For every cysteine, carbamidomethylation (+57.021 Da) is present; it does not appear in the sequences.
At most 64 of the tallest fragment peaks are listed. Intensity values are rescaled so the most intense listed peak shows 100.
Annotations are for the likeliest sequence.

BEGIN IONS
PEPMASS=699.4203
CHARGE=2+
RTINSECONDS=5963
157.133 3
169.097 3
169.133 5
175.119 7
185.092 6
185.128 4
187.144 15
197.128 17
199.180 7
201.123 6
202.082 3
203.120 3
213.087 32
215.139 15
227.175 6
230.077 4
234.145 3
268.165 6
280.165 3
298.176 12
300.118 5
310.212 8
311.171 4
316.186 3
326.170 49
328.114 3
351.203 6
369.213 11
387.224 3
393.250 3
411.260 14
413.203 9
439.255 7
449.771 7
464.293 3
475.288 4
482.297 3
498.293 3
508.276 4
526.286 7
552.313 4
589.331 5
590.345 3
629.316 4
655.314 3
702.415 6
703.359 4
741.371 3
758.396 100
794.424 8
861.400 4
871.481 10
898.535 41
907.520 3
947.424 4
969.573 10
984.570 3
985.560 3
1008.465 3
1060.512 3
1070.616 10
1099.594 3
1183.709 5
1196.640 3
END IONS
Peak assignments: y2 +SK = 234.145; y5 +GAL = 475.288; y6 +N = 589.331; y7 +L = 702.415; y9 +PV = 898.535; y9²⁺ = 449.771; y10 +A = 969.573; y11 +T = 1070.616; y12 +L = 1183.709; b2 +IT = 215.139; b2-H2O = 197.128; b3-H2O = 310.212; b4-H2O = 411.260; b5-H2O = 482.297; a2 = 187.144; internal-APV = 268.165; internal-TLT = 316.186; internal-TAPV = 369.213; internal-TLTA = 387.224; internal-PVLNGA = 552.313
First choice: ITLTAPVLNGALSK 99%
Modifications: none; Molecular formula: C63H112N16O19; Calculated mass: 1396.8290 Da; Bonds covered: 8 of 13; Protein's organism: Ruegeria pomeroyi; Order not shown by the fragments: I1-T2, P6-V7, G10-L12, S13-K14
Probably mixed in: LSPDLIPAAAMAAR, 2+, precursor 698.88. Ions: y1 = 175.119; b2 = 201.123; b3 = 298.176; b4 = 413.203; b5 = 526.286; y8 = 758.396; y9 = 871.481; y10 = 984.570; y11 = 1099.594; y12 = 1196.640

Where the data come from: Species listed for the study: Alteromonas macleodii and Ruegeria pomeroyi DSS-3. The digestion used trypsin. Mass spectrometer used: Orbitrap Fusion.